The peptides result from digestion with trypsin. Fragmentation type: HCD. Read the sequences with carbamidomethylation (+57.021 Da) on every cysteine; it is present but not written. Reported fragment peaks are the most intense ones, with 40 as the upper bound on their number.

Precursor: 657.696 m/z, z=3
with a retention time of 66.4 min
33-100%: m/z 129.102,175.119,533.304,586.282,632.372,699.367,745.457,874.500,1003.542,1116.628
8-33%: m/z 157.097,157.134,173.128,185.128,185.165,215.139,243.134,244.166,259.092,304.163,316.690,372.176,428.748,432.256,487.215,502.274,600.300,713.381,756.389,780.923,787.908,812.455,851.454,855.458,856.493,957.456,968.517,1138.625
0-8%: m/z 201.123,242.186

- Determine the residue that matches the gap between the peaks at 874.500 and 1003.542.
  Observed difference: 129.042. Matching residue: glutamate (E). Residue mass: 129.043.

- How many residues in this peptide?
  Peptide length = 17 residues.

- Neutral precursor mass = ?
  1970.066 Da, the result of (m/z minus 1.00728) times 3.

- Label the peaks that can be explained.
  175.119 y_1+ +R | 304.163 y_2+ +E | 432.256 y_3+ +K | 533.304 y_4+ +T | 632.372 y_5+ +V | 316.690 y_5++ | 745.457 y_6+ +I | 874.500 y_7+ +E | 1003.542 y_8+ +E | 502.274 y_8++ | 1116.628 y_9+ +L | 851.454 y_15++ | 157.097 b_1+ +(+43.01)-L | 756.389 b_7+ | 855.458 b_8+ +V | 856.493 y_7-H2O+ | 428.748 y_7-H2O++ | 129.102 a_1+ | 242.186 a_2+ | 173.128 int VT-CO | 201.123 int VT | 215.139 int LE-CO | 243.134 int LE | 259.092 int EE | 372.176 int LEE

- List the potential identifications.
  (+43.01)-LIKGDGEVLEEIVTKER
Confidence: very high, 99%
Other possibilities: none